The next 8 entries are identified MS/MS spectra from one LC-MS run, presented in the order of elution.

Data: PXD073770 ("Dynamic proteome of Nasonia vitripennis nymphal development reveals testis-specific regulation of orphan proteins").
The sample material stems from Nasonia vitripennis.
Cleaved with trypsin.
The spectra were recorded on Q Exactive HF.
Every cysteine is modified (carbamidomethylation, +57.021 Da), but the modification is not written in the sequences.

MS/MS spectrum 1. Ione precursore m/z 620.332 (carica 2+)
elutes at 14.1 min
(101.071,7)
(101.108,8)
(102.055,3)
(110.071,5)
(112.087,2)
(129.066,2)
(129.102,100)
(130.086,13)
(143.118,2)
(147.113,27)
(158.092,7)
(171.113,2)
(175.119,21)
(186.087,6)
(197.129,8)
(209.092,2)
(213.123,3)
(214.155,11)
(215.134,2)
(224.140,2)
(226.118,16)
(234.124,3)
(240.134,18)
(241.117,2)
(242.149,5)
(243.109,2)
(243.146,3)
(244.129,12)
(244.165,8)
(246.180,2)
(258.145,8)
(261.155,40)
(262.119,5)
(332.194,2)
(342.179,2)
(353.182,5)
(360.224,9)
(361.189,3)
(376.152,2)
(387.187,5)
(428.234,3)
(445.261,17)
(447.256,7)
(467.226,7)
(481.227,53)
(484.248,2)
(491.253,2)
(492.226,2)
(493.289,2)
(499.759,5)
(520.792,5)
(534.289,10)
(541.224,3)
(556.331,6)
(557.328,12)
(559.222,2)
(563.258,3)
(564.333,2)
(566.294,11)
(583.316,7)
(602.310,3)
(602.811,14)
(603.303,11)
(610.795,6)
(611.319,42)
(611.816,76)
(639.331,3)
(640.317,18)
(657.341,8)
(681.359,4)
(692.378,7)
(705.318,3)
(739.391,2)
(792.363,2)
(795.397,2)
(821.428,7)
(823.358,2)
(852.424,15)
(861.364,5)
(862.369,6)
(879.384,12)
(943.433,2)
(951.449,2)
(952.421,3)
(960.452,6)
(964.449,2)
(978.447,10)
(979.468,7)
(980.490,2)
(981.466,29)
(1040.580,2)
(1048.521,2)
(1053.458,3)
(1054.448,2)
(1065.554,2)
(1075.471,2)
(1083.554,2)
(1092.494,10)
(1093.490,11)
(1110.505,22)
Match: QIQNVPDNRR
Conf.: very strong, 99%
Formula: C50H86N20O17 | Calculated monoisotopic mass: 1238.6480 Da | Intensity explained: 29% | Residues whose order the peaks leave open: Q1-I2, Q3-N4, P6-D7, N8-R9
Marked peaks:
  175.12 y1
  445.26 y3
  657.34 y5
  499.76 y8++
  242.15 b2
  484.25 b4
  583.32 b5
  795.40 b7
  158.09 y1-NH3
  428.23 y3-NH3
  639.33 y5-H2O
  640.32 y5-NH3
  224.14 b2-H2O
  353.18 b3-NH3
  467.23 b4-NH3
  566.29 b5-NH3
  1048.52 b9-NH3
  101.07 a1
  214.16 a2
  611.32 precursor-H2O++
  611.82 precursor-NH3++
  342.18 internal-QNV
  112.09 imm. R-NH3
Likely co-fragmented peptide: KEEGNFSSVNK [z=2] - y1 147.11, b2 258.15, y2 261.16, y3 360.22, b3 387.19, y4 447.26, y5 534.29, y6 681.36, b6 705.32, y8 852.42, b8 879.38, b9 978.45, y9 981.47, b10 1092.49, y10 1110.51

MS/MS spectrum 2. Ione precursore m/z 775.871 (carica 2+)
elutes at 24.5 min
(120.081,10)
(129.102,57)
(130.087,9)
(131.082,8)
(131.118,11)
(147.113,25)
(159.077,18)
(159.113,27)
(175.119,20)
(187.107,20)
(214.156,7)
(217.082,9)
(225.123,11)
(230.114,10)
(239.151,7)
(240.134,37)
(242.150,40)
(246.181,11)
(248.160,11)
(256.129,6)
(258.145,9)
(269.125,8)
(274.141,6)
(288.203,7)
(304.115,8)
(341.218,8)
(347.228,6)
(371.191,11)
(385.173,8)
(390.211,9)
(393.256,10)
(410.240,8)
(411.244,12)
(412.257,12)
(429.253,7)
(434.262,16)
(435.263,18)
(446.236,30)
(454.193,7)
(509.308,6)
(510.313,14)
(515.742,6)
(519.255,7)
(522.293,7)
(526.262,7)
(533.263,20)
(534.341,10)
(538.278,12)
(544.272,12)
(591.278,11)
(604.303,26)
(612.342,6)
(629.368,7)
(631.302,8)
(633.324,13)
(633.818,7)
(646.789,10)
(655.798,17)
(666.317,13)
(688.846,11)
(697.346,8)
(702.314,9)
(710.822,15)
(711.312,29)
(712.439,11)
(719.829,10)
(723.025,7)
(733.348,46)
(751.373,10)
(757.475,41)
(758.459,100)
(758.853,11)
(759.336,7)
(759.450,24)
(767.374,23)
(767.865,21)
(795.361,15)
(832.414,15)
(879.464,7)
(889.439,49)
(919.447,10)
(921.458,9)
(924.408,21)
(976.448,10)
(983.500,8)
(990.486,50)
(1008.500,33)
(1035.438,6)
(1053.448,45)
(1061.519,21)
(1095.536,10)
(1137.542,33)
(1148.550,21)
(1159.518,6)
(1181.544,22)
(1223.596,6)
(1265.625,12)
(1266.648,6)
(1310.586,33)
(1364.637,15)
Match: SVSESATGVEASPSSR
Conf.: very strong, 99%
Formula: C61H103N19O28 | Calculated monoisotopic mass: 1549.7220 Da | Intensity explained: 27% | Residues whose order the peaks leave open: S1-V2, P13-S15
Marked peaks:
  175.12 y1
  446.24 y4
  533.26 y5
  604.30 y6
  733.35 y7
  832.41 y8
  889.44 y9
  990.49 y10
  1061.52 y11
  1148.55 y12
  1364.64 y14
  187.11 b2
  274.14 b3
  256.13 b3-H2O
  385.17 b4-H2O
  159.11 a2
  230.11 internal-ATG
  240.13 internal-TGV-H2O
  258.15 internal-TGV
  304.12 internal-SES
Likely co-fragmented peptide: IQEKEEEFENTR [z=2] - b2 242.15, b3 371.19, y3 390.21, y4 519.26, y5 666.32, y6 795.36, y7 924.41, y8 1053.45, y9 1181.54, y10 1310.59

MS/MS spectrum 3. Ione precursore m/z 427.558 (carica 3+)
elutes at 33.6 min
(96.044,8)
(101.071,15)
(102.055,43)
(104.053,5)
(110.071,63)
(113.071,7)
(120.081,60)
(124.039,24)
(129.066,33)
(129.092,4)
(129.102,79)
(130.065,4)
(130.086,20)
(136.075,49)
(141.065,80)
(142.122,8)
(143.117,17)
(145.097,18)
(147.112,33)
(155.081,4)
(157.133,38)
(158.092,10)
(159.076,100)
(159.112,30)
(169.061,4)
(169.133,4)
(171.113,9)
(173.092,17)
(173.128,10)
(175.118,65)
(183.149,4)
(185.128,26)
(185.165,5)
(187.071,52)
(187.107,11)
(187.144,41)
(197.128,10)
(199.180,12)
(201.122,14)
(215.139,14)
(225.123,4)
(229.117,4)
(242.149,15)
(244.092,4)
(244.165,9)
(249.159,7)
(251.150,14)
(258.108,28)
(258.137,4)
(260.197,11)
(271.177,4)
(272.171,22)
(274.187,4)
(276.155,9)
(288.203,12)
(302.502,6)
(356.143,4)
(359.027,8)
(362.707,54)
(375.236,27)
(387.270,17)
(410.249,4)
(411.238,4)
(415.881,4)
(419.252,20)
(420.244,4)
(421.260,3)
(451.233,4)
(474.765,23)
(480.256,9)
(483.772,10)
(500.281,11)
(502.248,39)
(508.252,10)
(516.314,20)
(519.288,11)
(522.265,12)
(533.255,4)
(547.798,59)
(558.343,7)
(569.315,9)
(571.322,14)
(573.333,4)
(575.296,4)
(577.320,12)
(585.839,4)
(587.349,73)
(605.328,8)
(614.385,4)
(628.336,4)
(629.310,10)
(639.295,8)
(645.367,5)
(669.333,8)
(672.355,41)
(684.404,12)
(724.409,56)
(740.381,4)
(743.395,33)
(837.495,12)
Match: GEGAELHAELVR
Conf.: very strong, 99%
Formula: C54H89N17O19 | Calculated monoisotopic mass: 1279.6521 Da | Intensity explained: 39% | Residues whose order the peaks leave open: G1-E2
Marked peaks:
  175.12 y1
  274.19 y2
  387.27 y3
  516.31 y4
  587.35 y5
  724.41 y6
  362.71 y6++
  837.50 y7
  419.25 y7++
  483.77 y8++
  519.29 y9++
  547.80 y10++
  187.07 b2
  244.09 b3
  158.09 y1-NH3
  410.25 y7-H2O++
  474.77 y8-H2O++
  169.06 b2-H2O
  159.08 a2
  258.11 internal-EGA
  102.06 imm. E
  110.07 imm. H

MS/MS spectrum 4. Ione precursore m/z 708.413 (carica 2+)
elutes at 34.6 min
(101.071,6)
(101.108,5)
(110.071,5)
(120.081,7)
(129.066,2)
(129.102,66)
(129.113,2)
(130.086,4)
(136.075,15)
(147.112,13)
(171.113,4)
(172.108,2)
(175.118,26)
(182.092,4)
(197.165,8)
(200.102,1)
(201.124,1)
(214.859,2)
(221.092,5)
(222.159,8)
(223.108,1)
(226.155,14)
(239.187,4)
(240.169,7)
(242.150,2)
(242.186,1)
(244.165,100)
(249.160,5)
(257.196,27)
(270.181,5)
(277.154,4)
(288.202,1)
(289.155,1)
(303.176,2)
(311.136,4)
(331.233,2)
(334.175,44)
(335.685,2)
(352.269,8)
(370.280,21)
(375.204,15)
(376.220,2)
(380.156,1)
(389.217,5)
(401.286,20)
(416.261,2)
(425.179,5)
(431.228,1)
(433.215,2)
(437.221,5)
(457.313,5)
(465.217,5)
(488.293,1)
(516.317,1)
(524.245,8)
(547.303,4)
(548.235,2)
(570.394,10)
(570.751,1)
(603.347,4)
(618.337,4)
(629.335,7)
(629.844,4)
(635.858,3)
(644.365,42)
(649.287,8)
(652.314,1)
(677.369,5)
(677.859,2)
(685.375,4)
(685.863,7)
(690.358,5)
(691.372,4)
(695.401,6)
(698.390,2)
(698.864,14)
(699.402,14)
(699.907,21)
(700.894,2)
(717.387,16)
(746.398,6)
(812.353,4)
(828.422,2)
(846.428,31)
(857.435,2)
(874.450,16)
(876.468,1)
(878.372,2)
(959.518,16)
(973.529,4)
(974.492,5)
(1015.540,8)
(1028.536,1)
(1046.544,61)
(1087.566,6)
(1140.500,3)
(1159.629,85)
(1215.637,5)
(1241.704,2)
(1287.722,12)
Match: KKLSIENSDLLR
Conf.: very strong, 99%
Formula: C61H110N18O20 | Calculated monoisotopic mass: 1414.8144 Da | Intensity explained: 46% | Residues whose order the peaks leave open: none
Marked peaks:
  175.12 y1
  288.20 y2
  401.29 y3
  516.32 y4
  603.35 y5
  717.39 y6
  846.43 y7
  959.52 y8
  1046.54 y9
  1159.63 y10
  1287.72 y11
  644.37 y11++
  257.20 b2
  370.28 b3
  457.31 b4
  570.39 b5
  1015.54 b9
  1241.70 b11
  828.42 y7-H2O
  1028.54 y9-H2O
  635.86 y11-NH3++
  239.19 b2-H2O
  240.17 b2-NH3
  352.27 b3-H2O
  101.11 a1
  699.40 precursor-H2O++
  201.12 internal-LS
  242.19 internal-KL
  129.11 imm. R
  699.91 precursor-H2O++ isotope

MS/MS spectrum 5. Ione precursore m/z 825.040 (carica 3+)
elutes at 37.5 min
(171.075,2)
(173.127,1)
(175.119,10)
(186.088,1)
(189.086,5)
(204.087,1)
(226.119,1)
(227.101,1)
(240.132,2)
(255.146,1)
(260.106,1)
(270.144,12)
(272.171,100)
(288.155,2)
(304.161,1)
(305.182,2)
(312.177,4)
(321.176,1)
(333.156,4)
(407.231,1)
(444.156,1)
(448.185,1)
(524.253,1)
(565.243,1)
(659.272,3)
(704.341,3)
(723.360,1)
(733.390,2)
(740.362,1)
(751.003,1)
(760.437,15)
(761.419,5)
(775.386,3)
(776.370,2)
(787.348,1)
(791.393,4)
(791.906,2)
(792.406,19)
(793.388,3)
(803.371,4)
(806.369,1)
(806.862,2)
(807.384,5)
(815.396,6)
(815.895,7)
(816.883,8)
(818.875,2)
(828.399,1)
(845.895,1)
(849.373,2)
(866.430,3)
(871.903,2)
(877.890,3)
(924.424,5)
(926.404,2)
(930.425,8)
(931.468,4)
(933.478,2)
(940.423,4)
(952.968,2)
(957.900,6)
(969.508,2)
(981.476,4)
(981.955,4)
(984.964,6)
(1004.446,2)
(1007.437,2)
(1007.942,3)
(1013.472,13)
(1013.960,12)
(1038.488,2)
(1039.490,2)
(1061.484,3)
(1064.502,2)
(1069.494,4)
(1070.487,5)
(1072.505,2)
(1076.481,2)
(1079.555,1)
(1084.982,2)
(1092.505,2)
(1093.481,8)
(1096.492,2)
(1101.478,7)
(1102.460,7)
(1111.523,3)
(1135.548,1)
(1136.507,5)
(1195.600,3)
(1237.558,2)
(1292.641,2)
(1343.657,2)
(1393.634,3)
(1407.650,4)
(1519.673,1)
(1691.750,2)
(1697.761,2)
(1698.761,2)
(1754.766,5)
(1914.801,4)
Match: STVCGPESFTPDHKPIM[+15.9949]GEDPR
Conf.: very strong, 99%
Formula: C104H161N29O37S2 | Calculated monoisotopic mass: 2472.1050 Da | Intensity explained: 47% | Residues whose order the peaks leave open: S1-T2, P6-E7, F9-T10, P11-D12, H13-K14, P15-D20
Marked peaks:
  175.12 y1
  272.17 y2
  930.43 y8
  1195.60 y10
  1407.65 y12
  704.34 y12++
  828.40 y14++
  871.90 y15++
  984.96 y17++
  1013.47 y18++
  1093.48 y19++
  189.09 b2
  288.16 b3
  448.19 b4
  1101.48 b20++
  255.15 y2-NH3
  866.43 y8-CH4SO
  981.48 y18-CH4SO++
  1004.45 y18-H2O++
  1061.48 y19-CH4SO++
  1084.98 y19-NH3++
  171.08 b2-H2O
  270.14 b3-H2O
  227.10 internal-PE
  260.11 internal-VC
  444.16 internal-CGPE
  659.27 internal-PIM[+15.9949]GED

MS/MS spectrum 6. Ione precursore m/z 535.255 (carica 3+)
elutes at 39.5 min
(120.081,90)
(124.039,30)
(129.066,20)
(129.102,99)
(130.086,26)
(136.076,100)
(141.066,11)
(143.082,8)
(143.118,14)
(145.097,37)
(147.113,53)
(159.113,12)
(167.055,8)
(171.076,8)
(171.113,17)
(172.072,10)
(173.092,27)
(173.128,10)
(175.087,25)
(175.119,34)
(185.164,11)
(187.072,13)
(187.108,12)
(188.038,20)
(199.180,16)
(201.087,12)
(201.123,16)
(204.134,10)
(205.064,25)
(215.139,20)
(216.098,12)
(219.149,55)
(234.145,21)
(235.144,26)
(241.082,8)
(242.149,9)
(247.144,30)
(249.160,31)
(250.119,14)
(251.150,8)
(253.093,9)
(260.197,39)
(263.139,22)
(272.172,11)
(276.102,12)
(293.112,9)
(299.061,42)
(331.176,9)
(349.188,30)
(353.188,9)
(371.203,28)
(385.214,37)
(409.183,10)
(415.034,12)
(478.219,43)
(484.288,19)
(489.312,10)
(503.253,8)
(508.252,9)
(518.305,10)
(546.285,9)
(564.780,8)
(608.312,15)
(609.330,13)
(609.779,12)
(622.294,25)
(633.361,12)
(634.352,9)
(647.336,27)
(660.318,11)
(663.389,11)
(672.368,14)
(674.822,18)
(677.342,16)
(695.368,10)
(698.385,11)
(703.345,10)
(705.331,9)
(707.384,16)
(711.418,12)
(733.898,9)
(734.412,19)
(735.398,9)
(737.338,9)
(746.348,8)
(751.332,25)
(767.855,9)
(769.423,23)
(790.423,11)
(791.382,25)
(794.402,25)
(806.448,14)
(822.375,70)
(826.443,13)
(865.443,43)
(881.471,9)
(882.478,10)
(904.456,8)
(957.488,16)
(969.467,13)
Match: IGNTGGM[+15.9949]MDNILHSK
Conf.: strong, 85%
Lower-ranked matches: IGNTGGMM[+15.9949]DNILHSK, very weak, 5%
Formula: C65H110N20O23S2 | Calculated monoisotopic mass: 1602.7494 Da | Intensity explained: 17% | Residues whose order the peaks leave open: I1-G2, N3-T4, G5-M7, N10-I11
Marked peaks for the first candidate:
  147.11 y1
  234.15 y2
  371.20 y3
  484.29 y4
  711.42 y6
  826.44 y7
  957.49 y8
  609.78 y11++
  171.11 b2
  129.10 y1-H2O
  130.09 y1-NH3
  353.19 y3-H2O
  737.34 y14-NH3++
  143.12 a2

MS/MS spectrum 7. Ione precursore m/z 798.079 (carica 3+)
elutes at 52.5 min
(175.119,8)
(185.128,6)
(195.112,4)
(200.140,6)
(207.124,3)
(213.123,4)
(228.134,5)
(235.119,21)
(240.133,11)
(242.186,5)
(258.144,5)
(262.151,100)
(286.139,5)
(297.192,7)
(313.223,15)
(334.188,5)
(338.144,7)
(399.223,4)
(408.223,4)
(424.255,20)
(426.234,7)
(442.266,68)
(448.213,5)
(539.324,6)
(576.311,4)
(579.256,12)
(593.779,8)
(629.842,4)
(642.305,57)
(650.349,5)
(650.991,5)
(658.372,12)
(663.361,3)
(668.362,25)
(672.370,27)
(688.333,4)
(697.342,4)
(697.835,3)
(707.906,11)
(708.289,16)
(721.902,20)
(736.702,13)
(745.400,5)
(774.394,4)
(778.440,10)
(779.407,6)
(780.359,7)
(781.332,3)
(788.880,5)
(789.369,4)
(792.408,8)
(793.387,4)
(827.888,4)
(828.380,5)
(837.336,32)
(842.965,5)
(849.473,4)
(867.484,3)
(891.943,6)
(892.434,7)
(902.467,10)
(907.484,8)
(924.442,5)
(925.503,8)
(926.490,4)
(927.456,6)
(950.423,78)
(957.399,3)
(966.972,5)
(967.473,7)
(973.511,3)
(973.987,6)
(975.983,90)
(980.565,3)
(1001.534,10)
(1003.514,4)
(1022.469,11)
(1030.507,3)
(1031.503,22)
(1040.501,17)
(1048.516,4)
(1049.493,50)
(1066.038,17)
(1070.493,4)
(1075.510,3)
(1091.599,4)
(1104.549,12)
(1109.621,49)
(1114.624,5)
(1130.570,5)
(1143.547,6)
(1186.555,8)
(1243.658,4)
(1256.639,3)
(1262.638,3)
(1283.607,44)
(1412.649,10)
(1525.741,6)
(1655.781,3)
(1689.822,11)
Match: ALKEPAKELEPHVLEEMADSR
Conf.: very strong, 99%
Formula: C103H170N28O35S | Calculated monoisotopic mass: 2391.2104 Da | Intensity explained: 79% | Residues whose order the peaks leave open: A18-D19
Marked peaks:
  175.12 y1
  262.15 y2
  448.21 y4
  579.26 y5
  708.29 y6
  837.34 y7
  950.42 y8
  1049.49 y9
  1186.56 y10
  593.78 y10++
  1283.61 y11
  642.31 y11++
  1412.65 y12
  1525.74 y13
  827.89 y14++
  891.94 y15++
  927.46 y16++
  975.98 y17++
  1040.50 y18++
  1104.55 y19++
  736.70 y19+++
  774.39 y20+++
  185.13 b2
  313.22 b3
  442.27 b4
  539.32 b5
  867.48 b8
  980.57 b9
  1109.62 b10
  672.37 b12++
  721.90 b13++
  778.44 b14++
  842.97 b15++
  907.48 b16++
  1066.04 b19++
  966.97 y17-H2O++
  967.47 y17-NH3++
  424.26 b4-H2O
  213.12 b4-NH3++
  849.47 b8-H2O
  1091.60 b10-H2O
  663.36 b12-H2O++
  792.41 precursor-NH3+++
  200.14 internal-AK
  207.12 internal-PH-CO
  235.12 internal-PH
  240.13 internal-KE-H2O
  242.19 internal-LK
  258.14 internal-KE
  297.19 internal-PAK
  334.19 internal-PHV
  426.23 internal-KEPA
  576.31 internal-PHVLE
  668.36 internal-PAKELE

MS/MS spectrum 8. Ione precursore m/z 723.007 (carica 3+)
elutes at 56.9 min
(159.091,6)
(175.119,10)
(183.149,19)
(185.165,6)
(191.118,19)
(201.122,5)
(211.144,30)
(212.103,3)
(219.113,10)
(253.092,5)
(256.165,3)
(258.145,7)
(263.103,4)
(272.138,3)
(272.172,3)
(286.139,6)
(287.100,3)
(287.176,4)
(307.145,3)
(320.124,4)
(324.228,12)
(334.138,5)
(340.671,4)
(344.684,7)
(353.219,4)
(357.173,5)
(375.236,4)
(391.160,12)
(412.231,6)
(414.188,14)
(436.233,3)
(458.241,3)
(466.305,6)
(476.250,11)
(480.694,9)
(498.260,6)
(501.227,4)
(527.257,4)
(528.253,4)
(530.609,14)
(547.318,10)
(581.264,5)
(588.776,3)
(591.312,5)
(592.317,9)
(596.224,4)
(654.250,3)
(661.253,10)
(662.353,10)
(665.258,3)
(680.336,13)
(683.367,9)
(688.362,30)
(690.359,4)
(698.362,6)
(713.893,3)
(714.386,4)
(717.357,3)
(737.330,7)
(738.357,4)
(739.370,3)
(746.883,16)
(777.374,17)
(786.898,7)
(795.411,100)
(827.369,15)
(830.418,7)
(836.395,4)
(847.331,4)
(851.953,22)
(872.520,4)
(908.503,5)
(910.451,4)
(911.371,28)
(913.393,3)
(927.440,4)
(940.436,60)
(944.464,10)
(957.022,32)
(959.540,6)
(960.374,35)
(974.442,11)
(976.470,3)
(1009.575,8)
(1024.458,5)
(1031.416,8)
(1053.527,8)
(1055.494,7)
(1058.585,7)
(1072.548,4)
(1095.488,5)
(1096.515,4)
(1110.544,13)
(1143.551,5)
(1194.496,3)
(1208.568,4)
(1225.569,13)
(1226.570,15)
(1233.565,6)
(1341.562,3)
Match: HDEVDSLDLAQNFGVDHQK
Conf.: strong, 90%
Formula: C92H139N27O34 | Calculated monoisotopic mass: 2165.9978 Da | Intensity explained: 13% | Residues whose order the peaks leave open: H1-D2, E3-D5, S6-D8, F13-V15, H17-K19
Marked peaks:
  412.23 y3
  527.26 y4
  830.42 y7
  944.46 y8
  1143.55 y10
  253.09 b2
  596.22 b5
  911.37 b8
  1024.46 b9
  1095.49 b10
  258.15 y2-NH3
  927.44 y8-NH3
  1055.49 y9-NH3
  528.25 y9-NH3++
  777.37 y14-H2O++
  665.26 b6-H2O